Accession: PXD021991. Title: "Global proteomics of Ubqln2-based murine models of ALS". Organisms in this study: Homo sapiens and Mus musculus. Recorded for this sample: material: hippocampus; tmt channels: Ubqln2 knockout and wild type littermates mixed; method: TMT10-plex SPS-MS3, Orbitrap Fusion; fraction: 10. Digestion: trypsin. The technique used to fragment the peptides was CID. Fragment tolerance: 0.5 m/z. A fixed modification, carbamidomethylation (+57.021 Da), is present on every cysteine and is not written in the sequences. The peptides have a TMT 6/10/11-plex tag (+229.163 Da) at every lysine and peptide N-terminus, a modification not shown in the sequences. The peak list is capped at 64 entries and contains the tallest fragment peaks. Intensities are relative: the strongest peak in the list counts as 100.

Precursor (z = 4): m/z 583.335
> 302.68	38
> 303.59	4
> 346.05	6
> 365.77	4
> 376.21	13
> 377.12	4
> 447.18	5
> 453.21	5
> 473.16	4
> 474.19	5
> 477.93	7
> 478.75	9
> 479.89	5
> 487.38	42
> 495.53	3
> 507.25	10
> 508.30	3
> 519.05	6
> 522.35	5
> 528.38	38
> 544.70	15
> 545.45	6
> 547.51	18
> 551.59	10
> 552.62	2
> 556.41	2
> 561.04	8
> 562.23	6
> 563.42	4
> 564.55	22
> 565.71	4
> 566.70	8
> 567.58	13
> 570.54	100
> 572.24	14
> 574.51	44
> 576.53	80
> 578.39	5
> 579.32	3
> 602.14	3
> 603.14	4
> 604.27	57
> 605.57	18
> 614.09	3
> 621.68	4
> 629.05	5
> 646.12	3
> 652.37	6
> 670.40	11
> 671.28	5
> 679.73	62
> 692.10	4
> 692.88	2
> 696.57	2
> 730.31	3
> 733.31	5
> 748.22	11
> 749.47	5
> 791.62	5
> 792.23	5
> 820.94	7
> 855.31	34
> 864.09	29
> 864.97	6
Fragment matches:
- y3++, 302.68
- y1, 376.21
- y7++, 487.38
- y2, 507.25
- y2 iso1, 508.30
- b14+++, 528.38
- b9++, 544.70
- b15+++, 547.51
- b16+++, 576.53
- y3, 604.27
- b12-H2O++, 670.40
- b12++, 679.73
- y5, 748.22
- b16++, 864.09
Proposed sequence: RGPGVGVHVPATPQGSPMK
Match confidence: 99%
Other possibilities: none found
Modified residues: only the fixed ones; Molecular formula: C97[13C]8H174N28[15N]2O27S; Calculated mass: 2329.3094 Da; Share of listed intensity explained: 49%; Cleavages seen: 7 of 18; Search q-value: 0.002; Protein: Tubulin-specific chaperone cofactor E-like protein (Tbcel, Q8C5W3); Species: Mus musculus; Neutral mass: 2329.311 Da; Order not shown by the fragments: R1-V9, P10-T12, P13-Q14